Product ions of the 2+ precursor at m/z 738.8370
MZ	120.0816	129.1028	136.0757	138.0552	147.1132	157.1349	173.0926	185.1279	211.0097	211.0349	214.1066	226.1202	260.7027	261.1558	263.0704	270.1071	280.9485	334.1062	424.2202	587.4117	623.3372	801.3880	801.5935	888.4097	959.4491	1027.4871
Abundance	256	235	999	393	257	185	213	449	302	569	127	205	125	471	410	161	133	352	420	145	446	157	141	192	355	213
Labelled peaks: [(147.11, "y1 +K"), (261.16, "y2 +N"), (424.22, "y3 +Y"), (801.39, "y6 +SE[+14.0157]F"), (888.41, "y7 +S"), (959.45, "y8 +A"), (185.13, "b2 +LA"), (129.10, "y1-H2O"), (157.13, "a2"), (263.07, "internal M[+15.9949]D"), (334.11, "internal AM[+15.9949]D"), (120.08, "imm. F"), (136.08, "imm. Y")]
Top hit: LAM[+15.9949]DAASSE[+14.0157]FYNK (0.85)
Mods: oxidation on M3 and methylation on E9; Error: -0.5 ppm; Backbone bonds with an ion: 7 of 12; Protein match: Enolase (eno, P37869); Residues: 239-251; Protein's organism: Bacillus subtilis; Observed mass: 1475.659 Da; Residues the ladder does not order: L1-A2, M3-A5, S8-F10

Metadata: Species sampled: Bacillus subtilis subsp. subtilis str. 168. Sample conditions: strain: 168. Proteolytic enzyme: trypsin. The instrument in this experiment was Q Exactive.